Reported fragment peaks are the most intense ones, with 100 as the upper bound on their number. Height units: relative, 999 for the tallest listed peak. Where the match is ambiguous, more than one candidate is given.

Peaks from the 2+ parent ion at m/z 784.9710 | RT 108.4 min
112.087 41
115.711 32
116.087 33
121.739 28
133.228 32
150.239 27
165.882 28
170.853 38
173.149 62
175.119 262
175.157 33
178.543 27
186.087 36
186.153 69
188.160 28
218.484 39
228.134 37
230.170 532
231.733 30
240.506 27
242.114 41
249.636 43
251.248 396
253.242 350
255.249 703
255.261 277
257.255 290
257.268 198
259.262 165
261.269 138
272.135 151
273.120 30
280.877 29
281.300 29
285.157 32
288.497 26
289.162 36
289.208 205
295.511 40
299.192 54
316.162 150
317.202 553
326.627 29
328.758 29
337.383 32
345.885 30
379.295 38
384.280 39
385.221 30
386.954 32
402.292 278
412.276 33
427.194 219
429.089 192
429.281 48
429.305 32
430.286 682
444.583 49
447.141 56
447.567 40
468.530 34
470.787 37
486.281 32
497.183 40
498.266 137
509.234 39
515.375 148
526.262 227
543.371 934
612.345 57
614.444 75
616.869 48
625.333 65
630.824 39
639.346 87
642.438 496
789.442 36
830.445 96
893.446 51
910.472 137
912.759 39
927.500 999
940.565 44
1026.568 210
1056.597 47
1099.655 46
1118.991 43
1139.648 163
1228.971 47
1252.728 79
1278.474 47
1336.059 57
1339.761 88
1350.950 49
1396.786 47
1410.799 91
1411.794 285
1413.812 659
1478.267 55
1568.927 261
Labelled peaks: 175.119 is y1+ +R; 289.162 is y2+ +N; 830.445 is y8+; 927.500 is y9+ +P; 1026.568 is y10+ +V; 1139.648 is y11+ +L; 1252.728 is y12+ +L; 317.202 is b1+ +(tmt)-S; 430.286 is b2+ +L; 543.371 is b3+ +L; 642.438 is b4+ +V; 940.565 is b8+; 272.135 is y2-NH3+; 385.221 is y3-NH3+; 612.345 is y5-NH3+; 910.472 is y9-NH3+; 412.276 is b2-H2O+; 289.208 is a1+; 402.292 is a2+; 515.375 is a3+; 614.444 is a4+; 1568.927 is parent+; 186.087 is internal GQ; 228.134 is internal QV; 242.114 is internal PGS; 273.120 is internal SGQ; 285.157 is internal GQV; 427.194 is internal PGSGQ; 526.262 is internal PGSGQV; 112.087 is immonium R-NH3; 230.170 is tag ion
Proposed sequence: (tmt)-SLLVPGSGQVINR 0.99
Formula: C66[13C]4H122N19[15N]O20 | Taxon: Cyprinodon variegatus | Measured neutral mass: 1567.927 Da | Stretches of unproven order: G6-G8, Q9-I11

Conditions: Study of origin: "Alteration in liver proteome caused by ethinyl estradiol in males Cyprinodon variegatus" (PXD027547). The origin of the sample is Cyprinodon variegatus. Sample conditions: run type: fraction series; material: liver; sex: male; TMT mix: 5 ethinyl estradiol 100 ng/L pools and 5 solvent control (DMSO) pools; time: 7 days exposure. The protein sample was treated with trypsin for digestion. Instrument | LTQ Orbitrap Elite.